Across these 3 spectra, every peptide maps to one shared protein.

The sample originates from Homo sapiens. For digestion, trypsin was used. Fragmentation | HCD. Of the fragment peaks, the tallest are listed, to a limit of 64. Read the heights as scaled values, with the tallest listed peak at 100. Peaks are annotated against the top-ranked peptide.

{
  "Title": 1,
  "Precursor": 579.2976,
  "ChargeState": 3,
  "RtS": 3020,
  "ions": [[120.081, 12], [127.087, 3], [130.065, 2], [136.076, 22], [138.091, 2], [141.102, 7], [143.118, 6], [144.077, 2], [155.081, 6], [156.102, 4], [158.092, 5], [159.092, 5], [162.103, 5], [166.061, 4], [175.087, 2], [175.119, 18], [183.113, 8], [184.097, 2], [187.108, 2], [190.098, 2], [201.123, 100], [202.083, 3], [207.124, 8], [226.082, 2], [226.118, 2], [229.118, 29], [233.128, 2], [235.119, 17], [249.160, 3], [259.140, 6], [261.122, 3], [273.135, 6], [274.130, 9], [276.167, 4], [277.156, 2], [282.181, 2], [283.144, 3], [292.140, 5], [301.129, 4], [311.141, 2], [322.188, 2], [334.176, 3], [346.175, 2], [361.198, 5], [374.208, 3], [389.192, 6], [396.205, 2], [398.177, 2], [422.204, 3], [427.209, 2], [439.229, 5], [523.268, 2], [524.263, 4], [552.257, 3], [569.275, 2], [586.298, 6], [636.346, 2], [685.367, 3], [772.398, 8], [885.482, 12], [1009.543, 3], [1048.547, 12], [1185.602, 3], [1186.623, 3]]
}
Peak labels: 201.123 is a2, 229.118 is b2, 136.076 is Imm-Y, 175.119 is y1, 235.119 is PH internal, 1048.547 is y8, 885.482 is y7, 120.081 is Imm-F, 207.124 is PH-CO internal, 772.398 is y6, 155.081 is PG internal, 586.298 is y4, 273.135 is HY-CO internal, 389.192 is PGPH internal, 259.140 is y2-NH3, 292.140 is GPH internal, 439.229 is y3, 158.092 is y1-NH3, 301.129 is HY internal, 276.167 is y2, 552.257 is PGPHY internal, 422.204 is y3-NH3, 283.144 is FY-CO internal, 127.087 is PG-CO internal, 1185.602 is y9, 249.160 is YL-CO internal, 685.367 is y5, 334.176 is SVF internal, 569.275 is y4-NH3, 226.118 is APG internal, 277.156 is YL internal, 311.141 is FY internal, 282.181 is LAP internal, 187.108 is SV internal
Call: DLAPGPHYLSVFYTR
Reliability: 0.99

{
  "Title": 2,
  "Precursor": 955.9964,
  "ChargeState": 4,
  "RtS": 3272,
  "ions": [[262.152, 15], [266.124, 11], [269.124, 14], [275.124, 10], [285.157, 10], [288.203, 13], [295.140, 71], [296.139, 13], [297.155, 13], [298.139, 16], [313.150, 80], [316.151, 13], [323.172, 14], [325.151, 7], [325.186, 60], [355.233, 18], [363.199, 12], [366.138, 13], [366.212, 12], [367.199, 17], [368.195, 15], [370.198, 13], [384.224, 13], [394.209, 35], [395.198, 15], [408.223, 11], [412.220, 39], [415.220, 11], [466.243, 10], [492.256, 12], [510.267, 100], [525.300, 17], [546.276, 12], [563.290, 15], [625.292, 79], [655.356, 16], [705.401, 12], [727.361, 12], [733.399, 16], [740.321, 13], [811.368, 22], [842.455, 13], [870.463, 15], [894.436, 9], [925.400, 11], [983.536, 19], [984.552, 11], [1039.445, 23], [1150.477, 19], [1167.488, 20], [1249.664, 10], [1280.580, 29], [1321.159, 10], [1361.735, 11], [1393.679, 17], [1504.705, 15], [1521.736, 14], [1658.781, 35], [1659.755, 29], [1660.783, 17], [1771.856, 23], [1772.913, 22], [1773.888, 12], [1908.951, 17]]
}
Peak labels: 510.267 is y4, 313.150 is y5 2+, 625.292 is y5, 325.186 is LPN internal, 412.220 is PNTV internal, 1658.781 is y14, 1280.580 is y11, 1771.856 is y15, 1039.445 is y9, 811.368 is y7, 1167.488 is y10, 1150.477 is y10-NH3, 355.233 is b3, 1393.679 is y12, 1908.951 is y16, 525.300 is PNTVI internal, 298.139 is ISD-H2O internal, 1504.705 is y13-NH3, 262.152 is y2, 1521.736 is y13, 740.321 is y6, 316.151 is ISD internal, 363.199 is y3, 492.256 is y4-H2O, 925.400 is y8, 266.124 is HQ internal, 415.220 is VISD internal, 1321.159 is y23 2+, 275.124 is HH internal
Call: IQLPNTVISDVPVQISAHHLHQLLQNNADDFTSR
Reliability: 0.99

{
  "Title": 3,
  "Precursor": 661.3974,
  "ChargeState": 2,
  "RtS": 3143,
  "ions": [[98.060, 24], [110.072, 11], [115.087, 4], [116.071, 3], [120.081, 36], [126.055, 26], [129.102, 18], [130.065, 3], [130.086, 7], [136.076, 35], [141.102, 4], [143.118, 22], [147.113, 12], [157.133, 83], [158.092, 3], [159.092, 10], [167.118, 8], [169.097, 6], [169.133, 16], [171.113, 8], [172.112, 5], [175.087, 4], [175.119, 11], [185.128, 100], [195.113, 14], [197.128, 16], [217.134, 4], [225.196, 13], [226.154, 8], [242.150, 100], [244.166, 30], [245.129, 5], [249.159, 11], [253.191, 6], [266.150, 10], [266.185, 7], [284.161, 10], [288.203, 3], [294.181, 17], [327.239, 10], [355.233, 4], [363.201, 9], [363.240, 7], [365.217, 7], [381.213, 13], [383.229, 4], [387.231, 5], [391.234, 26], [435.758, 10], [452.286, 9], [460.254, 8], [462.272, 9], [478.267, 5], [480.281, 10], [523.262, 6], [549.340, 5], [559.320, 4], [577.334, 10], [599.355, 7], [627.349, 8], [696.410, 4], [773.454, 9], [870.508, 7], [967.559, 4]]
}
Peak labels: 185.128 is b2, 242.150 is b3, 157.133 is a2, 120.081 is Imm-F, 244.166 is y2, 391.234 is y3, 143.118 is LG-CO internal, 129.102 is y1-H2O, 294.181 is PPV internal, 197.128 is PV internal, 169.133 is PV-CO internal, 195.113 is PP internal, 381.213 is PPVS internal, 147.113 is y1, 266.150 is PVS-H2O internal, 435.758 is y8 2+, 284.161 is PVS internal, 480.281 is PPVSV internal, 327.239 is a4, 577.334 is y5, 452.286 is b5, 773.454 is y7, 627.349 is PPVSVF internal, 167.118 is b2-H2O, 226.154 is y2-H2O, 171.113 is LG internal, 870.508 is y8, 365.217 is GLPP internal, 130.086 is y1-NH3, 245.129 is FP internal, 549.340 is b6, 387.231 is y7 2+, 478.267 is PPPVS internal, 383.229 is PVSV internal, 967.559 is y9, 559.320 is y5-H2O, 217.134 is FP-CO internal, 355.233 is b4
Call: ALGLPPPVSVFPK
Reliability: 0.98

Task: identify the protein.
Fibrocystin (PKHD1, P08F94).